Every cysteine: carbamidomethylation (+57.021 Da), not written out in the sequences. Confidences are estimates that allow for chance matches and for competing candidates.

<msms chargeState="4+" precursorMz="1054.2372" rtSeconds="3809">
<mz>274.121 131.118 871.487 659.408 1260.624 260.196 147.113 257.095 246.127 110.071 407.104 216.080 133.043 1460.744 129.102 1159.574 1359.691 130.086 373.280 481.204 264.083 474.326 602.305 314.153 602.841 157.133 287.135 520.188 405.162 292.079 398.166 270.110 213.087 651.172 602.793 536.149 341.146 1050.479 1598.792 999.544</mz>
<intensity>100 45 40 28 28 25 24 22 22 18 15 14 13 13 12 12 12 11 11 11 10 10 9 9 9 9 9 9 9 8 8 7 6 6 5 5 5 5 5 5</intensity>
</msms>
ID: ICMDEDGNEKRPGDVWTLPDQCHTVTCQPDGQTLLK (90%)
Modified residues: only the fixed ones
Precursor mass error: +5.3 ppm
Matched intensity: 76%
Organism: Homo sapiens
Neutral mass: 4212.920 Da
Ion assignments: 147.113 y(1), 260.196 y(2), 373.280 y(3), 474.326 y(4), 659.408 y(6), 871.487 y(8), 999.544 y(9), 1159.574 y(10), 1260.624 y(11), 1359.691 y(12), 1460.744 y(13), 274.121 b(2), 405.162 b(3), 520.188 b(4), 129.102 y(1)-H2O, 130.086 y(1)-NH3, 246.127 a(2), 213.087 int PD, 264.083 int CM-CO, 270.110 int PGD, 287.135 int GQT, 292.079 int CM, 341.146 int PDQ, 398.166 int QPDG, 407.104 int CMD, 536.149 int CMDE, 110.071 imm H, 133.043 imm C(cam)

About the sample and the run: The sample was prepared from Homo sapiens. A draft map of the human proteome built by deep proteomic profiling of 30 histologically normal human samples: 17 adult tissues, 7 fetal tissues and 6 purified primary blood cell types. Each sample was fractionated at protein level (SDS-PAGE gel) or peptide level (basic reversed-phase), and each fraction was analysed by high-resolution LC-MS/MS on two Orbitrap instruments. Conditions of this sample: clinical group: histologically normal; time: adult; material: rectum; extract: basic reversed-phase peptide fractionation; method: basic reversed-phase fractionation, LTQ Orbitrap Elite; fraction: 10. Digested with trypsin. For these spectra the fragmentation method was HCD.